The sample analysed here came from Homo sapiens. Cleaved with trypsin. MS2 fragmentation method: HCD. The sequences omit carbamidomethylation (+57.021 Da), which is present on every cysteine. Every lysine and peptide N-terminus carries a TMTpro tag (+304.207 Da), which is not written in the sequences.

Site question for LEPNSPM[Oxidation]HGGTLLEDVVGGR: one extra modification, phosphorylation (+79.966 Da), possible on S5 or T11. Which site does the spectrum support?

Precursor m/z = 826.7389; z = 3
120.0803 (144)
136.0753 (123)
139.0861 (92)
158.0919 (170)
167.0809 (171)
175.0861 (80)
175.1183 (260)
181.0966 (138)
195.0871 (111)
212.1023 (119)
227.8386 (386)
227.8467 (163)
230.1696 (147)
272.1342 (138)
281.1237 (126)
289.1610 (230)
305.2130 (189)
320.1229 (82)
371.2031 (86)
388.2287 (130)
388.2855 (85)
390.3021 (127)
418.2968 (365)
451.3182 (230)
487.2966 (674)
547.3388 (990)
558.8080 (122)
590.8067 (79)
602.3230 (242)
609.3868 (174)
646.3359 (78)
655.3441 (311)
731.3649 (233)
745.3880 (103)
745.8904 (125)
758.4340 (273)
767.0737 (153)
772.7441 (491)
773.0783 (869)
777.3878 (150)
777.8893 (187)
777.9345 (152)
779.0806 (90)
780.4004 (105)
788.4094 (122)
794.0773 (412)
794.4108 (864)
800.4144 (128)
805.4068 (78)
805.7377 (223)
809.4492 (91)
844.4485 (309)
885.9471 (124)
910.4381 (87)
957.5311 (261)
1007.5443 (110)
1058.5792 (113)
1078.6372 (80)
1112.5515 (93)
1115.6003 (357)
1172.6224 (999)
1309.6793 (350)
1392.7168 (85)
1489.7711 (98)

Supporting ion data: y11 at 1115.6003, y12 at 1172.6224 and y13 at 1309.6793. Fit: S5, not T11. Result: site S5, LEPNS[Phospho]PM[Oxidation]HGGTLLEDVVGGR.

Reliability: near certain
Interpreted peaks: 175.1183: y1, 289.1610: y3, 388.2287: y4, 487.2966: y5, 602.3230: y6, 731.3649: y7, 844.4485: y8, 957.5311: y9, 1058.5792: y10, 1115.6003: y11, 1172.6224: y12, 1309.6793: y13, 655.3441: y13 2+, 777.3878: y15 2+, 418.2968: b1, 547.3388: b2, 758.4340: b4, 158.0919: y1-NH3, 272.1342: y3-NH3, 371.2031: y4-NH3, 646.3359: y13-H2O 2+, 1392.7168: y14-CH4SO, 1489.7711: y15-CH4SO, 745.3880: y15-CH4SO 2+, 390.3021: a1, 794.0773: precursor-H3PO4 3+, 805.4068: precursor-CH4SO 3+, 195.0871: HG internal, 212.1023: PN internal, 305.2130: intact tag, 745.8904: y15-CH4SO 2+ isotope, 777.8893: y15 2+ isotope, 794.4108: precursor-H3PO4 3+ isotope